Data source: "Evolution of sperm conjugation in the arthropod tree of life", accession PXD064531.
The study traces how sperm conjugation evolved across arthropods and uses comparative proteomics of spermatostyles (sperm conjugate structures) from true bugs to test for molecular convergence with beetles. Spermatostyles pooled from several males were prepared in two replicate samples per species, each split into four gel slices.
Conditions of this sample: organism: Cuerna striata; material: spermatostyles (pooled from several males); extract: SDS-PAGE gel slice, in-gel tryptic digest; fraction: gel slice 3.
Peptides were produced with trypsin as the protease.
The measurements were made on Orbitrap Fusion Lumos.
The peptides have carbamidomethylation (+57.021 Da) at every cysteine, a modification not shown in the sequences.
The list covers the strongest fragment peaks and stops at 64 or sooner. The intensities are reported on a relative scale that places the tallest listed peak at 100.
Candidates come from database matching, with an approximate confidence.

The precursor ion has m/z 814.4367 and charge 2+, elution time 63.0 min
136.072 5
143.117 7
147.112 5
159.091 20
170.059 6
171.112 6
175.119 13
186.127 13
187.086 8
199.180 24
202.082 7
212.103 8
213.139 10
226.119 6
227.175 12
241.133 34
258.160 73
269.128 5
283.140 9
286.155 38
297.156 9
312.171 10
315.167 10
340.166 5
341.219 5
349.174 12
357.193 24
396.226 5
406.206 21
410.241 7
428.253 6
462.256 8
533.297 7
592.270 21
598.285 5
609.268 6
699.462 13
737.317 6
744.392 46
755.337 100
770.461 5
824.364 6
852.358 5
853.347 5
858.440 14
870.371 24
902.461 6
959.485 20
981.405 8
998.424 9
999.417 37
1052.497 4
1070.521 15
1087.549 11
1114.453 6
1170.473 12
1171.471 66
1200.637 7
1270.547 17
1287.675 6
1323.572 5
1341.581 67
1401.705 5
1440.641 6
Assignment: LINSLQTNPNALSDK
Chance of being right: 99%
PTMs: none | Chemical formula: C69H118N20O25 | Calculated mass: 1626.8577 Da | Error: +0.7 ppm | Share of listed intensity explained: 25% | Backbone bonds with an ion: 11 of 14 | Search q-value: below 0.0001 | Measured neutral mass: 1626.859 Da | Order not fixed by the main ion series: P9-N10, S13-D14
Fragment ions:
136.072 5 ?
143.117 7 ?
147.112 5 y1
159.091 20 ?
170.059 6 ?
171.112 6 ?
175.119 13 ?
186.127 13 ?
187.086 8 ?
199.180 24 a2
202.082 7 ?
212.103 8 ?
213.139 10 ?
226.119 6 ?
227.175 12 b2
241.133 34 ?
258.160 73 ?
269.128 5 ?
283.140 9 int(PNA)
286.155 38 ?
297.156 9 int(INS-H2O)
312.171 10 ?
315.167 10 int(INS)
340.166 5 ?
341.219 5 b3
349.174 12 y3
357.193 24 ?
396.226 5 int(PNAL)
406.206 21 ?
410.241 7 b4-H2O
428.253 6 b4
462.256 8 y4
533.297 7 y5
592.270 21 ?
598.285 5 int(PNALSD)
609.268 6 ?
699.462 13 ?
737.317 6 ?
744.392 46 y7
755.337 100 ?
770.461 5 b7
824.364 6 ?
852.358 5 ?
853.347 5 ?
858.440 14 y8
870.371 24 ?
902.461 6 ?
959.485 20 y9
981.405 8 ?
998.424 9 ?
999.417 37 ?
1052.497 4 ?
1070.521 15 y10-NH3
1087.549 11 y10
1114.453 6 ?
1170.473 12 ?
1171.471 66 ?
1200.637 7 y11
1270.547 17 ?
1287.675 6 y12
1323.572 5 ?
1341.581 67 ?
1401.705 5 y13
1440.641 6 ?
Probable second peptide in the scan: WVAVGDENYGEGSSR (2+, m/z 813.36): y1 175.12, b2 286.16, b3 357.19, y4 406.21, y6 592.27, y7 755.34, y9 998.42, y11 1170.47